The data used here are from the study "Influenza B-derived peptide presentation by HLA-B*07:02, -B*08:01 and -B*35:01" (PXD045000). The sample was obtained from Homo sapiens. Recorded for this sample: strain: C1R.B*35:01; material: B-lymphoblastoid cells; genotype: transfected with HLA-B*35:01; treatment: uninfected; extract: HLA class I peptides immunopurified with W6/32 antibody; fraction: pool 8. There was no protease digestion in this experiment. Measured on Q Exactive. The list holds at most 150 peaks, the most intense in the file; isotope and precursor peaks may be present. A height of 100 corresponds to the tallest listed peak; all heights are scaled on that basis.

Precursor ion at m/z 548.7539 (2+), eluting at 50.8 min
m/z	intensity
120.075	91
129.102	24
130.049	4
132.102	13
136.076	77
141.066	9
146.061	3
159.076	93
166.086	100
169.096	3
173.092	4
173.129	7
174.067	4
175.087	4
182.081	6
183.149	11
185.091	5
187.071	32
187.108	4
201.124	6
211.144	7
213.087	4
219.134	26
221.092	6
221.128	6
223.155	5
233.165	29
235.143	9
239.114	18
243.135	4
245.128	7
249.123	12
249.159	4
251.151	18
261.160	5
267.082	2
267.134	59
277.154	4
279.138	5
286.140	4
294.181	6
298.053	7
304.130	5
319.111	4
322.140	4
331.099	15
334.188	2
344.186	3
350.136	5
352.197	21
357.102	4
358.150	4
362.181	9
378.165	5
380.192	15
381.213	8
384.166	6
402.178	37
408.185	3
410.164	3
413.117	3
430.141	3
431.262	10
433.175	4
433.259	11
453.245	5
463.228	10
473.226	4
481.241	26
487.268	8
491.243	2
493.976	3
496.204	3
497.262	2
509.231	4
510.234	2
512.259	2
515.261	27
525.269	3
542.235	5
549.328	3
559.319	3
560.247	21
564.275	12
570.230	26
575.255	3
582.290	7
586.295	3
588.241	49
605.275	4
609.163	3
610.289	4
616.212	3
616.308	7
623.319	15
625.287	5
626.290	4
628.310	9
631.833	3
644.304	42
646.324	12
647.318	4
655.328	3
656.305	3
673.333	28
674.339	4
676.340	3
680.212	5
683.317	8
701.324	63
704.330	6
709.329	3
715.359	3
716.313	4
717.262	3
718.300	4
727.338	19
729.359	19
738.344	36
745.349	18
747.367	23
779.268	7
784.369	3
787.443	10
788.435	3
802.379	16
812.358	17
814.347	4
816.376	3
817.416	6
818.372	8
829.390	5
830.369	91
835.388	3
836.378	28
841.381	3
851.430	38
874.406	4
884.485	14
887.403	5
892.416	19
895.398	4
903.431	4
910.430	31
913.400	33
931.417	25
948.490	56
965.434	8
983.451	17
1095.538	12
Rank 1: DAYTHLETF
Match probability: 99%
Mods: none
Precursor mass error: +5.4 ppm
Matched intensity: 54%
Bonds covered: 8 of 8
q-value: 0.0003
Protein's organism: Homo sapiens
Matched peaks:
y1: 166.086
y2: 267.134
y5: 646.324
y6: 747.367
y7: 910.430
y8++: 491.243
b2: 187.071
b3: 350.136
b5: 588.241
b6: 701.324
b7: 830.369
b8: 931.417
y2-H2O: 249.123
y3-H2O: 378.165
y5-H2O: 628.310
y6-H2O: 729.359
y7-H2O: 892.416
b4-H2O: 433.175
b5-H2O: 570.230
b6-H2O: 683.317
b7-H2O: 812.358
b8-H2O: 913.400
a2: 159.076
a3: 322.140
a5: 560.247
a6: 673.333
a7: 802.379
int(HL-CO): 223.155
int(TH): 239.114
int(LE): 243.135
int(HL): 251.151
int(THL-H2O): 334.188
int(THL): 352.197
int(HLE-H2O): 362.181
int(HLE): 380.192
int(YTH-H2O): 384.166
int(YTH): 402.178
int(THLE): 481.241
int(YTHL): 515.261
imm. Y: 136.076
a6 iso1: 674.339